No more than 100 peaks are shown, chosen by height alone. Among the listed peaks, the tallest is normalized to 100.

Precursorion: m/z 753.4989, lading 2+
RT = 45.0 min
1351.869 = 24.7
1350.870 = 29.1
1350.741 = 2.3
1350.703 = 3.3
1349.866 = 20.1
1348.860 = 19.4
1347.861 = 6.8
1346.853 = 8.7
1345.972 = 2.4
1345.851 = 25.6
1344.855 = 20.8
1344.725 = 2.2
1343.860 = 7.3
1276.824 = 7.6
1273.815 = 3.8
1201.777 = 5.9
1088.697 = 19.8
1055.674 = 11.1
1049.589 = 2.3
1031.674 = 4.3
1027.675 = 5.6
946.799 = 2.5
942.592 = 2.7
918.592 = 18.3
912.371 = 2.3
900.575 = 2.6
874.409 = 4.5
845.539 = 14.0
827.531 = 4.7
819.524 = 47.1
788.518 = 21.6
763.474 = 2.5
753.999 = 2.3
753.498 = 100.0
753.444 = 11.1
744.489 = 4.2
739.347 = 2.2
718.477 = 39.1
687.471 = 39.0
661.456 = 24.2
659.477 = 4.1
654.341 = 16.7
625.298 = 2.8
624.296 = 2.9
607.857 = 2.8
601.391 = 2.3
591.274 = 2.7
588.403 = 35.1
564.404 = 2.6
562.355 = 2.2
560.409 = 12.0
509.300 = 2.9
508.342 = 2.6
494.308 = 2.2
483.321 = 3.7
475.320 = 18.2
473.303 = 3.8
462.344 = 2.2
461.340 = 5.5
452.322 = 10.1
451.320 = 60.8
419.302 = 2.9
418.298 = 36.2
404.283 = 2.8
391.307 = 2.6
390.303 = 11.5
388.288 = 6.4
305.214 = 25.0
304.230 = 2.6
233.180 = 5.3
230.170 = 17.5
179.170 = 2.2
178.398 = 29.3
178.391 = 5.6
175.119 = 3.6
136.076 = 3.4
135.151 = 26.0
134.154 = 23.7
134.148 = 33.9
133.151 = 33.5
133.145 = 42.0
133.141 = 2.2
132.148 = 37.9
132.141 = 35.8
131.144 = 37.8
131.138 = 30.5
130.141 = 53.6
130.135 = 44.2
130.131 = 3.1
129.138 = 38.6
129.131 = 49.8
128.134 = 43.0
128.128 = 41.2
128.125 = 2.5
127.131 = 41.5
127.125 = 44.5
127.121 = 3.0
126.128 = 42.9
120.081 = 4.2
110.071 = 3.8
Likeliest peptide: [TMTpro]-LGLVTGPIK[TMTpro] (confidence 0.99)
Mass error: -0.4 ppm; Matched intensity: 78%; Bonds covered: 8 of 8; Organism: Saccharomyces cerevisiae; Order not fixed by the main ion series: none
Peaks accounted for: 451.320 y1 +K[TMTpro], 564.404 y2 +I, 661.456 y3 +P, 718.477 y4 +G, 819.524 y5 +T, 918.592 y6 +V, 1031.674 y7 +L, 1088.697 y8 +G, 418.298 b1 +[TMTpro]-L, 475.320 b2 +G, 588.403 b3 +L, 687.471 b4 +V, 788.518 b5 +T, 845.539 b6 +G, 942.592 b7 +P, 1055.674 b8 +I, 900.575 y6-H2O, 827.531 b6-H2O, 390.303 a1, 560.409 a3, 659.477 a4, 1027.675 a8, 744.489 prec-H2O++, 753.498 prec++, 305.214 cleaved tag, 126.128 reporter ion, 127.121 reporter ion, 127.125 reporter ion, 127.131 reporter ion, 128.125 reporter ion, 128.128 reporter ion, 128.134 reporter ion, 129.131 reporter ion, 129.138 reporter ion, 130.131 reporter ion, 130.135 reporter ion, 130.141 reporter ion, 131.138 reporter ion, 131.144 reporter ion, 132.141 reporter ion, 132.148 reporter ion, 133.141 reporter ion, 133.145 reporter ion, 133.151 reporter ion, 134.148 reporter ion, 134.154 reporter ion, 135.151 reporter ion, 391.307 a1 isotope, 419.302 b1 isotope, 452.322 y1 isotope, 753.999 prec++ isotope

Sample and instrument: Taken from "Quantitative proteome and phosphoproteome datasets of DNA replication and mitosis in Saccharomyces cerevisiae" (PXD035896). Taxonomy: Saccharomyces cerevisiae. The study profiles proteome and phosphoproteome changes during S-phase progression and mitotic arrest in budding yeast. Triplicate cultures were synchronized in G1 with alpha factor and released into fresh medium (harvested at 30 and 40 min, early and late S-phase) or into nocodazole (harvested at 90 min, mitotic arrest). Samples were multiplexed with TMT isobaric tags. Sample details: strain: W303; material: cells; genotype: wild type; medium: YEPD (yeast extract, peptone, glucose); method: TMT isobaric labelling. Digest: trypsin. The data were collected using HCD fragmentation.